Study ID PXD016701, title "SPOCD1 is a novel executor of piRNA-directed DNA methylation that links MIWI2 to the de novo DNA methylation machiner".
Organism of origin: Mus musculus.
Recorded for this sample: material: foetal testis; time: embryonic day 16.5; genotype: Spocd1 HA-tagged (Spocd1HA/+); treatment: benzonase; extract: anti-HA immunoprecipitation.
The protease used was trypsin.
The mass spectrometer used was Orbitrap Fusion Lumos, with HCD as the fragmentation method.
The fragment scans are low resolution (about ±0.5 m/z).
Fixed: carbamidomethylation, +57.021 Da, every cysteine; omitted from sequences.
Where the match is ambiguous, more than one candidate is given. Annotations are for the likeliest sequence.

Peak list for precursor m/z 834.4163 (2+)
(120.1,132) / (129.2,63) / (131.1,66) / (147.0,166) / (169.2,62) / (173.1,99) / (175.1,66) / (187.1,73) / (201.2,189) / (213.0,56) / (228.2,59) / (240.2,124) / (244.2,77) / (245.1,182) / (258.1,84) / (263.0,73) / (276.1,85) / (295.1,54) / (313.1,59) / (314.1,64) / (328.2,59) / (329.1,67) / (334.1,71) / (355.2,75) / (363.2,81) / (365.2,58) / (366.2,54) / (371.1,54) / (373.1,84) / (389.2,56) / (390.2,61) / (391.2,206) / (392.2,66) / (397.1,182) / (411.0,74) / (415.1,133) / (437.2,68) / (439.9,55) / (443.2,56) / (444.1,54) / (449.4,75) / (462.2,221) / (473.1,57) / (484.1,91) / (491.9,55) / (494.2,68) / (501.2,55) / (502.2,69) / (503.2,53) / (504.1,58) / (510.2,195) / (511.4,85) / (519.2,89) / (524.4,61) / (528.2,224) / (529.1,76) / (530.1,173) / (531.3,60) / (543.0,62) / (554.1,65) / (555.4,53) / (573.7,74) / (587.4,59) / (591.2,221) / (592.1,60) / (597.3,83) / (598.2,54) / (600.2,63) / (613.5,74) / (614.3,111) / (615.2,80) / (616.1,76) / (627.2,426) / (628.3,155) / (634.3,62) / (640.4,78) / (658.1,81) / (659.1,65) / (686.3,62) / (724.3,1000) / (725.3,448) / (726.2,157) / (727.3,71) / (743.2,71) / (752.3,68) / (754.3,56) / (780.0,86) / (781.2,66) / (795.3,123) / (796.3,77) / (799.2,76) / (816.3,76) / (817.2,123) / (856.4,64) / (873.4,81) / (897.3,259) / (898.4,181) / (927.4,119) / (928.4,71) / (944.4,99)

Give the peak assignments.
263.0  y2 +ED
334.1  y3 +A
530.1  y5 +PV
627.2  y6 +P
724.3  y7 +P
795.3  y8 +A
244.2  b2 +EN
391.2  b3 +F
519.2  b4 +Q
873.4  b7 +LQL
944.4  b8 +A
245.1  y2-H2O
415.1  y4-H2O
373.1  b3-H2O
501.2  b4-H2O
502.2  b4-NH3
614.3  b5-H2O
743.2  b6-NH3
856.4  b7-NH3
927.4  b8-NH3
363.2  a3
120.1  imm(F)
392.2  b3 isotope
531.3  y5 isotope
628.3  y6 isotope
725.3  y7 isotope
796.3  y8 isotope
928.4  b8-NH3 isotope

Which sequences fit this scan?
  ENFQLQLAPPPVAED (confidence 0.99)

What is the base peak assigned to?
m/z 724.3 is labelled y7, which refers to the last 7 residues (PPPVAED), charge 1+.

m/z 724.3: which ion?
The peak at m/z 724.3 is y7: the last 7 residues (PPPVAED), charge 1+.

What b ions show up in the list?
b2, b3, b4, b7 and b8.